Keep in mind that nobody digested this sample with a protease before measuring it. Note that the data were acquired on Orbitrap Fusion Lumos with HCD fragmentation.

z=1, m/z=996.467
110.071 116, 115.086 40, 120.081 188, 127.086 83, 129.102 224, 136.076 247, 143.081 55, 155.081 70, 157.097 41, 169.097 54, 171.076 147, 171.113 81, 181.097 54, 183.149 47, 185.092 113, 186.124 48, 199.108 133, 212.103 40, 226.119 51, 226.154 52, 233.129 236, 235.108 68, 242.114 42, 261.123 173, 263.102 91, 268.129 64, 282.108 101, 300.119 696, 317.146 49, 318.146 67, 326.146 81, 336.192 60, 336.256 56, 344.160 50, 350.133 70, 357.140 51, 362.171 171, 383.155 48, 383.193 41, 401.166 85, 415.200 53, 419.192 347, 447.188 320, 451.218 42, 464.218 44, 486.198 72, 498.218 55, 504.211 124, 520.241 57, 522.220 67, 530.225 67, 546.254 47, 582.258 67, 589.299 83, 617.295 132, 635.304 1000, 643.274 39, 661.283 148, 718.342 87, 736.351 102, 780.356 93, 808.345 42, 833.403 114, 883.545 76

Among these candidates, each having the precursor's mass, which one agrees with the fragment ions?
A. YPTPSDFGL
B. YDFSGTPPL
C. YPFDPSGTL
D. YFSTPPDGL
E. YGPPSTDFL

A. Tally of matched b and y ions: 10 for A, 1 for B, 3 for C, 2 for D and 3 for E.

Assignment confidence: secure, 99%
Fragment annotation: 120.08 is F immonium, 136.08 is Y immonium, 171.11 is y_2-H2O, 233.13 is a_2, 261.12 is b_2, 282.11 is int(PSD-H2O), 300.12 is int(PSD), 336.19 is y_3, 350.13 is int(SDF), 362.17 is b_3, 383.19 is int(PTPS), 401.17 is int(TPSD), 447.19 is int(PSDF), 451.22 is y_4, 498.22 is int(PTPSD), 504.21 is int(PSDFG), 520.24 is y_5-H2O, 546.25 is b_5, 617.30 is y_6-H2O, 635.30 is y_6, 643.27 is b_6-H2O, 661.28 is b_6, 718.34 is y_7-H2O, 736.35 is y_7, 780.36 is a_7, 808.35 is b_7, 833.40 is y_8